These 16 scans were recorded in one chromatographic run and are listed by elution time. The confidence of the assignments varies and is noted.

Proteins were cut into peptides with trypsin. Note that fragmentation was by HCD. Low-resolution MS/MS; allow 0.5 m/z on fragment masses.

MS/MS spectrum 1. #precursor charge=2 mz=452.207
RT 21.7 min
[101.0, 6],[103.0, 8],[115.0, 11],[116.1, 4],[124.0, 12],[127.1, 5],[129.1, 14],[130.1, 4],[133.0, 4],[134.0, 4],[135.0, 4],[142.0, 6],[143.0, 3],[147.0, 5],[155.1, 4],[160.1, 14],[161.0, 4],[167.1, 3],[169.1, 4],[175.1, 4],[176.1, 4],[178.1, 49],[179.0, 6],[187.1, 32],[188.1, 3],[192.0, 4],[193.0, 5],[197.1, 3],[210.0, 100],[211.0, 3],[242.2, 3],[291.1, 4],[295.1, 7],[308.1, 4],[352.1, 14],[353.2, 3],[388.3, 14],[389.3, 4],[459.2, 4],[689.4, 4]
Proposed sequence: DVDDAPGSK (prob. 90%)
Explained peaks:
- 187.1: a(2)+
- 388.3: y(4)+
- 129.1: y(1)-H2O+
- 147.0: y(1)+
- 389.3: y(4)+ M+1
- 291.1: y(3)+
- 689.4: y(7)+
- 459.2: y(5)+
- 197.1: b(2)-H2O+

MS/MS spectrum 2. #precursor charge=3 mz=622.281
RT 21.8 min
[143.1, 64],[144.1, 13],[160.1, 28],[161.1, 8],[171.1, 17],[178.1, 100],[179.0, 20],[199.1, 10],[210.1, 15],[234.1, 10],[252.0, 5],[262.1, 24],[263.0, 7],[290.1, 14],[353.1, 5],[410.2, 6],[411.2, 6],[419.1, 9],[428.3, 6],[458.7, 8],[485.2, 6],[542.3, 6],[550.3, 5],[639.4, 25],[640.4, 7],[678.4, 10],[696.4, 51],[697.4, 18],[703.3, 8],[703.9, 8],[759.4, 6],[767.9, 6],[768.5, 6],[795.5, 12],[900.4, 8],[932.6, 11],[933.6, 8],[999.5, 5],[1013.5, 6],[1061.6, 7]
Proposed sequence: AVC(cam)EESQEHVGPGGGHSK (prob. 99%)
Explained peaks:
- 143.1: a(2)+
- 696.4: y(8)+
- 639.4: y(7)+
- 697.4: y(8)+ M+1
- 171.1: b(2)+
- 795.5: y(9)+
- 932.6: y(10)+
- 678.4: y(8)-H2O+
- 234.1: y(2)+
- 703.3: y(14)++
- 640.4: y(7)+ M+1
- 1061.6: y(11)+
- 485.2: y(5)+
- 767.9: y(15)++
- 428.3: y(4)+
- 542.3: y(6)+

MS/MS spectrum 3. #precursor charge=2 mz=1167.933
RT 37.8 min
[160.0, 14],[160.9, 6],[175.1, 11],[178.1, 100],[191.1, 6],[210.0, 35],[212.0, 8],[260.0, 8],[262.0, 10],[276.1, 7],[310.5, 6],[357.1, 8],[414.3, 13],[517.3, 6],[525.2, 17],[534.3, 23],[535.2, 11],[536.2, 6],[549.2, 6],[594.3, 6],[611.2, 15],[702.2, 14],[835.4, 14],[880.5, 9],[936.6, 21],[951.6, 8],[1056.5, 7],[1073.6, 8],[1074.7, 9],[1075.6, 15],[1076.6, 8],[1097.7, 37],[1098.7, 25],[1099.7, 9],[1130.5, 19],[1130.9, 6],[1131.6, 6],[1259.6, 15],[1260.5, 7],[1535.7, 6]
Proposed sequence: C(cam)VN(-nh3)GQC(cam)VC(cam)DEGHTGEDC(cam)AQR (prob. 70%)
Explained peaks:
- 534.3: y(4)+
- 936.6: y(8)+
- 1130.5: y(10)+
- 525.2: b(5)-NH3+
- 1259.6: y(11)+
- 835.4: y(7)+
- 702.2: b(6)+
- 414.3: b(4)+
- 175.1: y(1)+
- 1073.6: y(9)+
- 260.0: b(2)+
- 357.1: b(3)+
- 1260.5: y(11)+ M+1
- 1056.5: y(9)-NH3+
- 517.3: y(4)-NH3+

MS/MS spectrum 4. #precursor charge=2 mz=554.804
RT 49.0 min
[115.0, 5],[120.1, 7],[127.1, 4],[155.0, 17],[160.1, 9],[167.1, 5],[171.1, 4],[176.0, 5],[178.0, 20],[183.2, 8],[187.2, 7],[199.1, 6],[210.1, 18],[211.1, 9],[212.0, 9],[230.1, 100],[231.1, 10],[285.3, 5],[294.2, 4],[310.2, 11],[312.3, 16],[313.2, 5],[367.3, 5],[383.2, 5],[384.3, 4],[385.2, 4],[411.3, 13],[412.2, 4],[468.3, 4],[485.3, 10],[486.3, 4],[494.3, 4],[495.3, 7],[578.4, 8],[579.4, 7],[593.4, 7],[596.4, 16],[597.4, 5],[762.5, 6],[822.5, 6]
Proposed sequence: TPIVGQPSVPGG (prob. 99%)
Explained peaks:
- 230.1: y(3)+
- 312.3: b(3)+
- 596.4: b(6)+
- 411.3: b(4)+
- 578.4: b(6)-H2O+
- 495.3: y(6)-H2O+
- 199.1: b(2)+
- 762.5: b(8)-H2O+
- 115.0: y(2)-H2O+
- 597.4: b(6)+ M+1
- 383.2: a(4)+
- 412.2: b(4)+ M+1
- 171.1: a(2)+
- 294.2: b(3)-H2O+
- 468.3: b(5)+

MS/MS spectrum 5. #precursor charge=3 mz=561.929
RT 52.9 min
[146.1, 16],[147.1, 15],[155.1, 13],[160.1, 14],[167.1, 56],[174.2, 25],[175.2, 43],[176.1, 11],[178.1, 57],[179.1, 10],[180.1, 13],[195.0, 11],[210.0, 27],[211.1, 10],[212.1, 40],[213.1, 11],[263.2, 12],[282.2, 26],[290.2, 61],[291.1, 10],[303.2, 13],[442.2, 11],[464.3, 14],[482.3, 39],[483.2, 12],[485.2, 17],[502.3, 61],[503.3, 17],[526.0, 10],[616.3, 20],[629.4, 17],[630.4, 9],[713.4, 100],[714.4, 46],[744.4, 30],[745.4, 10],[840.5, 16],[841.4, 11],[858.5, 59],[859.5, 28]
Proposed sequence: H(cam)STVFDNLPNPDDR (prob. 40%); or (cam)-HSTVFDNLPNPDDR (prob. 35%)
Explained peaks, taking the likeliest candidate:
- 713.4: y(6)+
- 290.2: y(2)+
- 502.3: y(4)+
- 858.5: b(7)+
- 167.1: a(1)+
- 714.4: y(6)+ M+1
- 175.2: y(1)+
- 482.3: b(4)+
- 744.4: b(6)+
- 859.5: b(7)+ M+1
- 282.2: b(2)+
- 616.3: y(5)+
- 629.4: b(5)+
- 485.2: y(4)-NH3+
- 503.3: y(4)+ M+1
- 464.3: b(4)-H2O+
- 483.2: b(4)+ M+1
- 526.0: b(9)-H2O++
- 630.4: b(5)+ M+1

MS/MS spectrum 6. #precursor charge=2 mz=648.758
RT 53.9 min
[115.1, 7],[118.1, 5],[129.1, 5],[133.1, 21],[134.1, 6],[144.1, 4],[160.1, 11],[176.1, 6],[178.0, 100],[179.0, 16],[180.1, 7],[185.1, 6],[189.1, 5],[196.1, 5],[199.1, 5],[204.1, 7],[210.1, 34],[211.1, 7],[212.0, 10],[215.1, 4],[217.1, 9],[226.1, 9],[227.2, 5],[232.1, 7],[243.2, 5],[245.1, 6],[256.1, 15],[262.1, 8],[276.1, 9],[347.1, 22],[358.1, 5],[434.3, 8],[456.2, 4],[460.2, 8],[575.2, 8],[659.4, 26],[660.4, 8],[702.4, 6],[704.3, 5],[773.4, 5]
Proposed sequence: DC(cam)ALDEDTC(cam)VV (prob. 90%)
Explained peaks:
- 347.1: b(3)+
- 217.1: y(2)+
- 276.1: b(2)+
- 118.1: y(1)+

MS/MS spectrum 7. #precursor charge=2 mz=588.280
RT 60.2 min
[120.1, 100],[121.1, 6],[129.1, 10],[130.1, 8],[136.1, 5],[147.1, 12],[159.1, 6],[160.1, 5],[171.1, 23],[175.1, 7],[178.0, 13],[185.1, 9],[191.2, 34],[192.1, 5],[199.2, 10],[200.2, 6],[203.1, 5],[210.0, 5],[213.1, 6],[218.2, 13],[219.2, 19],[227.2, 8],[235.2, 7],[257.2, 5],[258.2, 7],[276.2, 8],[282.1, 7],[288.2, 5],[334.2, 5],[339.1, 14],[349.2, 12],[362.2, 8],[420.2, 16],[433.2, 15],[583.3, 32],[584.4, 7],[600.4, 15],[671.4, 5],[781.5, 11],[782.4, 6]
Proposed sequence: DPSGFAPEVQ(deam)K (prob. 15%); or DPSGFAPEVQK at M+1 (prob. 15%)
Explained peaks, taking the likeliest candidate:
- 120.1: immonium F
- 339.1: b(4)-H2O+
- 147.1: y(1)+
- 129.1: y(1)-H2O+
- 185.1: a(2)+
- 276.2: y(2)+
- 282.1: b(3)-H2O+
- 258.2: y(2)-H2O+
- 213.1: b(2)+

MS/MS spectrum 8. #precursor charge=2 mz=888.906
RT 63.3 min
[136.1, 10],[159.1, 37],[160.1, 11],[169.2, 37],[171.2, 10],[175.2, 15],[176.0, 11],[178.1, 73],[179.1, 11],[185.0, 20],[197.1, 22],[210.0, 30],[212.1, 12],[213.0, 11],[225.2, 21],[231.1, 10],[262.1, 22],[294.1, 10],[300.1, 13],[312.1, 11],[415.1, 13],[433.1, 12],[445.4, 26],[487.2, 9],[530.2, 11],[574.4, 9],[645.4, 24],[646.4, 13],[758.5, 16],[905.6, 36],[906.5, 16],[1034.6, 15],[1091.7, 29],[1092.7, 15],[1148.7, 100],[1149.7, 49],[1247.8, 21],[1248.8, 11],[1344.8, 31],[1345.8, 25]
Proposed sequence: DDSDPVGGEFLAEGGGVR (prob. 99%)
Explained peaks:
- 1148.7: y(12)+
- 1149.7: y(12)+ M+1
- 905.6: y(9)+
- 1344.8: y(14)+
- 1091.7: y(11)+
- 445.4: y(5)+
- 1345.8: y(14)+ M+1
- 645.4: y(7)+
- 1247.8: y(13)+
- 906.5: y(9)+ M+1
- 758.5: y(8)+
- 1092.7: y(11)+ M+1
- 175.2: y(1)+
- 1034.6: y(10)+
- 415.1: b(4)-H2O+
- 646.4: y(7)+ M+1
- 300.1: b(3)-H2O+
- 433.1: b(4)+
- 530.2: b(5)+
- 1248.8: y(13)+ M+1
- 231.1: b(2)+
- 574.4: y(6)+

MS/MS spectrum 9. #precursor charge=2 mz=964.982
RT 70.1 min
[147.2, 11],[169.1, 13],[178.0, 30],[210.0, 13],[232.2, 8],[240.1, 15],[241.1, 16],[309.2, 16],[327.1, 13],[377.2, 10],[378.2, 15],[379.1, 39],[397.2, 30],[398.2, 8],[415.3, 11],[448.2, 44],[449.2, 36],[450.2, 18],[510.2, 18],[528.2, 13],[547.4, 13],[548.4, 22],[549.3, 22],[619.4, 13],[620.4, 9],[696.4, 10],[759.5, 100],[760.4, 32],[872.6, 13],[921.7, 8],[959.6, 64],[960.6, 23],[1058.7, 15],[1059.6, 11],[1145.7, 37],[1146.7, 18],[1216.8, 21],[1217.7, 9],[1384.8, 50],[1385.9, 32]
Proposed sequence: QESSLPAASVSLPVDSEGR (prob. 99%)
Explained peaks:
- 759.5: y(7)+
- 959.6: y(9)+
- 1384.8: y(14)+
- 448.2: y(4)+
- 1145.7: y(11)+
- 1385.9: y(14)+ M+1
- 760.4: y(7)+ M+1
- 960.6: y(9)+ M+1
- 1216.8: y(12)+
- 1146.7: y(11)+ M+1
- 241.1: b(2)-NH3+
- 240.1: b(2)-H2O+
- 1058.7: y(10)+
- 327.1: b(3)-H2O+
- 528.2: b(5)-NH3+
- 872.6: y(8)+
- 415.3: b(4)-NH3+
- 1059.6: y(10)+ M+1
- 696.4: b(7)-NH3+
- 1217.7: y(12)+ M+1
- 232.2: y(2)+

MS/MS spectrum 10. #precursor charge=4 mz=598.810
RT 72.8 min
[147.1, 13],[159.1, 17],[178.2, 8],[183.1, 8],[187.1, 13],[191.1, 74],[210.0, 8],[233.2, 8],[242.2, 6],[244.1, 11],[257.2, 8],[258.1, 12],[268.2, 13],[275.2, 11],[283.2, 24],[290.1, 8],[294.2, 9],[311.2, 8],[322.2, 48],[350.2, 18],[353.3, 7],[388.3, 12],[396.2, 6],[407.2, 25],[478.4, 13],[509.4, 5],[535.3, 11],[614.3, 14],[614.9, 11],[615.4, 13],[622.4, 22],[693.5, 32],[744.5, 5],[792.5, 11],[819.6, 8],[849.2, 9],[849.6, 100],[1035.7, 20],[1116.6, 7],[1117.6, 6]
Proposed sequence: YFIKPLGLTN(deam)QDEQEHALFK (prob. 60%); or YFIKPLGLTNQDEQ(deam)EHALFK (prob. 20%); or YFIKPLGLTNQ(deam)DEQEHALFK (prob. 15%)
Explained peaks, taking the likeliest candidate:
- 407.2: y(3)+
- 283.2: a(2)+
- 147.1: y(1)+
- 478.4: y(4)+
- 535.3: b(4)-NH3+
- 294.2: y(2)+
- 819.6: b(7)+
- 311.2: b(2)+
- 1116.6: y(9)+
- 396.2: a(3)+
- 1117.6: y(9)+ M+1

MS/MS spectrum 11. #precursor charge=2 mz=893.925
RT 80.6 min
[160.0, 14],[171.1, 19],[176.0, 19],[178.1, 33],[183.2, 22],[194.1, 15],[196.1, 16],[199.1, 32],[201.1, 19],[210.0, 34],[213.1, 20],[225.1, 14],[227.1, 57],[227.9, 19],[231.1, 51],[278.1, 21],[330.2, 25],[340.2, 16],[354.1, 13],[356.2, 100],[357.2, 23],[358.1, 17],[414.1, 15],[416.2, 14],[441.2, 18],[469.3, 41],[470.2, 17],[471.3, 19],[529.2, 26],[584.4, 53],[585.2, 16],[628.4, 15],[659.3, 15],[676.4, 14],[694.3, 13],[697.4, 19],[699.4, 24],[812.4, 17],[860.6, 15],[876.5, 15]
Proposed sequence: GNEDIM(ox)VTVIPEEIDP (prob. 70%); or GNEDVM(ox)LTVIPEEIDP (prob. 20%)
Explained peaks, taking the likeliest candidate:
- 231.1: y(2)+
- 529.2: b(5)+
- 699.4: y(6)+
- 213.1: y(2)-H2O+
- 812.4: y(7)+
- 659.3: b(6)-NH3+
- 876.5: b(8)+
- 416.2: b(4)+
- 676.4: b(6)+

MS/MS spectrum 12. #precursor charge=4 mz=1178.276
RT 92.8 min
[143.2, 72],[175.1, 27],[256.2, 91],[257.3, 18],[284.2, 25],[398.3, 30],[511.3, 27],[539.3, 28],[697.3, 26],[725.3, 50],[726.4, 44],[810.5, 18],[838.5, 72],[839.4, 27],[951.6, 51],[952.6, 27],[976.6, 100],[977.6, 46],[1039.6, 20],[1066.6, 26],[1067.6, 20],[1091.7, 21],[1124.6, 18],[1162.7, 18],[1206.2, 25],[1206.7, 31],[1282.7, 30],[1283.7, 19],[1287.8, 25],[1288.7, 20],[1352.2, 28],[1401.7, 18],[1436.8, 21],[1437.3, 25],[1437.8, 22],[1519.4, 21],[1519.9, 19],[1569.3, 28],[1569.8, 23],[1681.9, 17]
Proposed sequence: VPGERWISNC(cam)QSC(cam)VC(cam)DKGTVSVQC(cam)VPMEC(cam)PAPDQPQEC(cam)SR at M+2 (prob. 40%)
Explained peaks:
- 838.5: b(7)+
- 725.3: b(6)+
- 539.3: b(5)+
- 511.3: a(5)+ or b(9)-H2O++
- 175.1: y(1)+
- 839.4: b(7)+ M+1
- 697.3: a(6)+
- 1436.8: y(36)-H2O+++
- 1039.6: b(9)+
- 810.5: a(7)+

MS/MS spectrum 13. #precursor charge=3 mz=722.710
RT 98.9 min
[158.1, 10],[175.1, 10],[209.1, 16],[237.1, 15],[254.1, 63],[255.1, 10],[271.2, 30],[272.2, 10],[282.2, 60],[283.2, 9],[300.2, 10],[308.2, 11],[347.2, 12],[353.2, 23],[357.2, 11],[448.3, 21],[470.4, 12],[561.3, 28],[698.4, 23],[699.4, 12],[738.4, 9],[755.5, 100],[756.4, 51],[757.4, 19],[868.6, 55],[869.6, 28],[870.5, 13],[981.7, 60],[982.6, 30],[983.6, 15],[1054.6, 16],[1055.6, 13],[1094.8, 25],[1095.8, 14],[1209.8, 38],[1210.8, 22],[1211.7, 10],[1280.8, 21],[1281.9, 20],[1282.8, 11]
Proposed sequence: (cam)-QLAC(cam)GEGLADLIIGHLC(cam)IR (prob. 55%); or QLAC(cam)GE(cam)GLADLIIGHLC(cam)IR (prob. 5%)
Explained peaks, taking the likeliest candidate:
- 755.5: y(6)+
- 282.2: b(2)-NH3+
- 981.7: y(8)+
- 868.6: y(7)+
- 756.4: y(6)+ M+1
- 1209.8: y(10)+
- 982.6: y(8)+ M+1
- 271.2: a(2)+
- 869.6: y(7)+ M+1
- 561.3: y(4)+
- 1094.8: y(9)+
- 698.4: b(6)-H2O+ or y(5)+
- 353.2: b(3)-NH3+
- 1210.8: y(10)+ M+1
- 448.3: y(3)+
- 1280.8: y(11)+
- 1281.9: y(11)+ M+1
- 1054.6: b(10)-H2O+
- 1095.8: y(9)+ M+1
- 1055.6: b(10)-H2O+ M+1
- 470.4: b(9)-H2O++
- 175.1: y(1)+
- 738.4: y(6)-NH3+

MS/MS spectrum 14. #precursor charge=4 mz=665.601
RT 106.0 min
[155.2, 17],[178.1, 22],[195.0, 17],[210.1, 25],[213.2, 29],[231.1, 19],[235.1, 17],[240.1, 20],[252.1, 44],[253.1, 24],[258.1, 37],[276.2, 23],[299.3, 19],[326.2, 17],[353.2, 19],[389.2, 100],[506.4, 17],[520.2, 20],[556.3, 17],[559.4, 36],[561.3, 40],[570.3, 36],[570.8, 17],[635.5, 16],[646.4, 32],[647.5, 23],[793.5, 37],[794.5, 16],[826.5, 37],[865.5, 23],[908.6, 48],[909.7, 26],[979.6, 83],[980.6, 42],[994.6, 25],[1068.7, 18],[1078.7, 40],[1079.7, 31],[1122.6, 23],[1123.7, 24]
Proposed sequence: QKPQITE(cam)EQLETVVADFSGLLEK (prob. 15%); or (cam)-QKPQITEEQLETVVADFSGLLEK (prob. 10%); or QKPQITEE(cam)QLETVVADFSGLLEK (prob. 5%); or QK(cam)PQITEEQLETVVADFSGLLEK (prob. 5%)
Explained peaks, taking the likeliest candidate:
- 389.2: y(3)+
- 979.6: y(9)+
- 908.6: y(8)+
- 980.6: y(9)+ M+1
- 1078.7: y(10)+
- 793.5: y(7)+
- 258.1: y(2)-H2O+
- 559.4: y(5)+
- 570.3: b(9)++
- 646.4: y(6)+
- 909.7: y(8)+ M+1
- 1122.6: b(9)-NH3+
- 276.2: y(2)+
- 865.5: b(7)-NH3+
- 240.1: b(2)-NH3+
- 326.2: a(3)+
- 506.4: b(8)++
- 794.5: y(7)+ M+1

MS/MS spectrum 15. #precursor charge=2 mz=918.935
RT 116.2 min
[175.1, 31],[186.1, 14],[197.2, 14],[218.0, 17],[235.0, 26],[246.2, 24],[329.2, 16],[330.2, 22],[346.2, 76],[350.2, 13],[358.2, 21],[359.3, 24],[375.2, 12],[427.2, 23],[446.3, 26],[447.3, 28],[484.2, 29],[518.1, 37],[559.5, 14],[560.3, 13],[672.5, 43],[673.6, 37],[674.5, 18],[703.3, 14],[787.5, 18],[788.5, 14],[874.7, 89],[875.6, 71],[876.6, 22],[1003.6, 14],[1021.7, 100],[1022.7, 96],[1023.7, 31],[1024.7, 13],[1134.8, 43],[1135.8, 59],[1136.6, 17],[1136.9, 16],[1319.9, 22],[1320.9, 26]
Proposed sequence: none found

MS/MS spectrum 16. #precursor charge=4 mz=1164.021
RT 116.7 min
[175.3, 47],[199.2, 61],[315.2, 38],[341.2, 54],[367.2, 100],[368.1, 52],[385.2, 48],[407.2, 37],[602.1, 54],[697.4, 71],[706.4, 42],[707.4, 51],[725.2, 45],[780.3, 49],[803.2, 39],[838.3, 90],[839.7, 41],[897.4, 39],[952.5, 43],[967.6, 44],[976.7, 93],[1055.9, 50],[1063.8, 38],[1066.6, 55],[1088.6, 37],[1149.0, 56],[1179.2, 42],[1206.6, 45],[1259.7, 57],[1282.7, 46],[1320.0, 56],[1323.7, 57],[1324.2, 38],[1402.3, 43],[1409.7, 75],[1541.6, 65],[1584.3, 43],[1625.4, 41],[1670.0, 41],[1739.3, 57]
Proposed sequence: no reliable match